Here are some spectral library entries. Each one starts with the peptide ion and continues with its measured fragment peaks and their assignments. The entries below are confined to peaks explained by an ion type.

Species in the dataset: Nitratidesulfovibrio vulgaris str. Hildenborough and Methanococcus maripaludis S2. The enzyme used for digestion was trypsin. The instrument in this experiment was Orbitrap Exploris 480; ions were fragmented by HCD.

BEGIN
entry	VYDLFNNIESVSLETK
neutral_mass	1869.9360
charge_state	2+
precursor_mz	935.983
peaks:
120.081 (150) <immonium F>
129.103 (174) <y1-H2O>
136.076 (246) <immonium Y>
147.113 (73) <y1>
201.124 (95) <int SL>
229.120 (65) <int DL>
233.166 (63) <int LF-CO>
235.145 (331) <a2>
248.162 (183) <y2>
261.160 (70) <int LF>
263.140 (160) <b2>
279.098 (89) <int YD>
359.195 (101) <y3-H2O>
377.206 (111) <y3>
378.168 (999) <b3>
392.184 (128) <int YDL>
463.258 (108) <a4>
491.248 (116) <b4>
539.249 (50) <int YDLF>
577.323 (445) <y5>
676.393 (99) <y6>
763.424 (308) <y7>
874.459 (98) <y8-H2O>
892.468 (561) <y8>
979.497 (52) <b8>
1005.553 (240) <y9>
1119.595 (280) <y10>
1215.639 (51) <y11-H2O>
1216.613 (87) <y11-NH3>
1233.638 (517) <y11>
1380.711 (399) <y12>
1493.795 (81) <y13>
1608.820 (111) <y14>
END
P(correct): 99%